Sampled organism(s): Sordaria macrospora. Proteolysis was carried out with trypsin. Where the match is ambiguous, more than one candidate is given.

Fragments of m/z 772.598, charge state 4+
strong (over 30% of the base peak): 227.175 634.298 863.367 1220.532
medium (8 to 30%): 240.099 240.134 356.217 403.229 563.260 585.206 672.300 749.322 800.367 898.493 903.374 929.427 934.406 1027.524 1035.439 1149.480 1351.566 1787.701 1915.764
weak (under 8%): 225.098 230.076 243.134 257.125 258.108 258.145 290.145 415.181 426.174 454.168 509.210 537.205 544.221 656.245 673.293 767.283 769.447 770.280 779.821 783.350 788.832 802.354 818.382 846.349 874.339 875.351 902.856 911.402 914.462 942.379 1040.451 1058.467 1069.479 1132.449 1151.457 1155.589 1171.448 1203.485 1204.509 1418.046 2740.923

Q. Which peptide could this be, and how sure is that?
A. ILEKPSTEEQQGGDSHMANTANDAC(+57.02)IDR (99%)

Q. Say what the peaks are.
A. 290.145 = y_2, 403.229 = y_3, 563.260 = y_4, 634.298 = y_5, 749.322 = y_6, 863.367 = y_7, 934.406 = y_8, 1035.439 = y_9, 1149.480 = y_10, 1220.532 = y_11, 1351.566 = y_12, 902.856 = y_17^2, 911.402 = y_25^3, 227.175 = b_2, 356.217 = b_3, 769.447 = b_7, 898.493 = b_8, 1027.524 = b_9, 1155.589 = b_10, 800.367 = b_15^2, 846.349 = y_7-NH3, 1203.485 = y_11-NH3, 779.821 = y_14-NH3^2, 1787.701 = y_17-NH3, 1915.764 = y_18-NH3, 1151.457 = y_21-NH3^2, 225.098 = internal SH, 230.076 = internal ND, 240.099 = internal EQ-H2O, 240.134 = internal EK-H2O, 243.134 = internal LE, 257.125 = internal QQ, 258.108 = internal EQ, 258.145 = internal EK, 415.181 = internal PSTE, 544.221 = internal PSTEE